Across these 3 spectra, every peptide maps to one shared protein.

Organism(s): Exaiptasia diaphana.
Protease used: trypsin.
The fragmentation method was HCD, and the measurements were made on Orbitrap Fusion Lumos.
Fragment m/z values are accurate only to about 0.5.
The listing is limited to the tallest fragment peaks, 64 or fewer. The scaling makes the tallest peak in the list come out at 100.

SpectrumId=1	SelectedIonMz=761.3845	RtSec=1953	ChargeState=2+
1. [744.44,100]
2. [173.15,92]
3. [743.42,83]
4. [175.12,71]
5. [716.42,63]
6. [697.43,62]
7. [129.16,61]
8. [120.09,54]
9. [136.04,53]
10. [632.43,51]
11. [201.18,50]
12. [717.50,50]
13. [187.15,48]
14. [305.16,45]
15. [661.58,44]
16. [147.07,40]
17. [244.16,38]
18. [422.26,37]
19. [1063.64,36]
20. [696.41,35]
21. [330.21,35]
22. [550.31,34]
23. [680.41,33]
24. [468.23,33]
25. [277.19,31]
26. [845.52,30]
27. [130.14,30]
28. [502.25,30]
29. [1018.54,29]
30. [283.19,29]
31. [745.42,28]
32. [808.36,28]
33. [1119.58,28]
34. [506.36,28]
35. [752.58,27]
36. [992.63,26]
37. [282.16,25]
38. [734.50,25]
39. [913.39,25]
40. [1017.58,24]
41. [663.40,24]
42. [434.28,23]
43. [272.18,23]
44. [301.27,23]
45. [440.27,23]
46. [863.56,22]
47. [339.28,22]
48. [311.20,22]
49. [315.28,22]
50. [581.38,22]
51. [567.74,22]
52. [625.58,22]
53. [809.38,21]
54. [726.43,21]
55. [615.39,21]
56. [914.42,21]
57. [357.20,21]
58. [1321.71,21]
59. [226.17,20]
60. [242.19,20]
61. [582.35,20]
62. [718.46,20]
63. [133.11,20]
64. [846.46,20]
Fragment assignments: 173.15 (a2+) | 129.16 (y1-H2O+) | 201.18 (b2+) | 661.58 (y12++) | 147.07 (y1+) | 422.26 (y4+) | 1063.64 (y10+) | 330.21 (b3+) | 550.31 (y5+) | 502.25 (a5+) | 752.58 (precursor-H2O++) | 992.63 (y9+) | 734.50 (y7+) | 663.40 (y6+) | 863.56 (y8+) | 1321.71 (y12+)
Best match: SIEEAEEAIKSSTK
Reliability: 0.99

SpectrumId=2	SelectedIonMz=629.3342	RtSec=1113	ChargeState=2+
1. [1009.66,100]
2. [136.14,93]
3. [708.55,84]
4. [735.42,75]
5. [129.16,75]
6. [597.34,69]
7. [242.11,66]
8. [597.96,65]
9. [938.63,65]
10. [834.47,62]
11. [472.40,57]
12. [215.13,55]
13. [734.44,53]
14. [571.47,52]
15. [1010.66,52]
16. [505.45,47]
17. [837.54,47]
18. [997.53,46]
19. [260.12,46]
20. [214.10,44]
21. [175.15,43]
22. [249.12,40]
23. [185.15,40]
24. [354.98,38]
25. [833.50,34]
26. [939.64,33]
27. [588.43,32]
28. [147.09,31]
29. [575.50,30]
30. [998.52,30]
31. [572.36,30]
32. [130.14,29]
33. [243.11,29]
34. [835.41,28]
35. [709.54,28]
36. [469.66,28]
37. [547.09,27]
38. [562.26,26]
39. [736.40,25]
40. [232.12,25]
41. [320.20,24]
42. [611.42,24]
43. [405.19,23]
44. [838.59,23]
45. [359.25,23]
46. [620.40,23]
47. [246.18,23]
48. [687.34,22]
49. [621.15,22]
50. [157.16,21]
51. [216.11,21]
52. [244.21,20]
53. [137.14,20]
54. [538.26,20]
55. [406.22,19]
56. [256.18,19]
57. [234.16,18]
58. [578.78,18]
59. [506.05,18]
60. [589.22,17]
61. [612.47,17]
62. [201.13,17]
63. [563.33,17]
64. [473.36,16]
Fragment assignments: 1009.66 (y9+) | 708.55 (y6+) | 938.63 (y8+) | 472.40 (y4+) | 571.47 (y5+) | 1010.66 (y9+ iso1) | 505.45 (y9++) | 837.54 (y7+) | 175.15 (y1+) | 249.12 (b2+) | 354.98 (y6++) | 939.64 (y8+ iso1) | 709.54 (y6+ iso1) | 320.20 (b3+) | 838.59 (y7+ iso1) | 359.25 (y3+) | 620.40 (precursor-H2O++) | 246.18 (y2+) | 687.34 (b6+) | 157.16 (y1-H2O+) | 578.78 (y10++) | 473.36 (y4+ iso1)
Best match: TM[Oxidation]ATEHVILAR
Reliability: 0.99

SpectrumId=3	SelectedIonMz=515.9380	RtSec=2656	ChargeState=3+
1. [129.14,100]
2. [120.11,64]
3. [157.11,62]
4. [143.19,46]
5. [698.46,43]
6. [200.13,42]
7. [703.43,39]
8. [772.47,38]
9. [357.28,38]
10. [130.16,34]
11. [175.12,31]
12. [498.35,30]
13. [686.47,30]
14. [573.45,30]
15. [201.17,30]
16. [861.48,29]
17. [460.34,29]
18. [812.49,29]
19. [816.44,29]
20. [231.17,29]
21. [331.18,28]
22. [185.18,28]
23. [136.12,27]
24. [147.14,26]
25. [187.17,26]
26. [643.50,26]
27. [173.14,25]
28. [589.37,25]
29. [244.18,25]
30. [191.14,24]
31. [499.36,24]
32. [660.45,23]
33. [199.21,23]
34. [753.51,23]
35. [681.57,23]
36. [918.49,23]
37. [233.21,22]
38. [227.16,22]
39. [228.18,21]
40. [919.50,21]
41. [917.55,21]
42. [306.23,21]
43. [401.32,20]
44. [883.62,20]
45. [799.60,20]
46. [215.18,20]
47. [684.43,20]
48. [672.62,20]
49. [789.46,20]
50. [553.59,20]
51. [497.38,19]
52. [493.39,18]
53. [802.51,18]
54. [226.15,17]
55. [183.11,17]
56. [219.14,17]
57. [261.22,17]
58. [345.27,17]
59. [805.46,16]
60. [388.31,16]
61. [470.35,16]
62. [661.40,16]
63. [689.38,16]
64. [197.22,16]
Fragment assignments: 129.14 (y1-H2O+) | 157.11 (a2+) | 460.34 (y4+) | 331.18 (y3+) | 185.18 (b2+) | 147.14 (y1+) | 589.37 (y5+) | 660.45 (y6+) | 681.57 (y12++) | 918.49 (y8+) | 789.46 (y7+) | 497.38 (b5-H2O+)
Best match: AIDKSIEEAEEAIK
Reliability: 0.99

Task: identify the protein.
Uncharacterized protein (A0A913X305).

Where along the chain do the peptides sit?
TMATEHVILAR (49-59), AIDKSIEEAEEAIK (160-173), SIEEAEEAIKSSTK (164-177).

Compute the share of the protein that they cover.
Of 285 residues, they cover 29 (10%).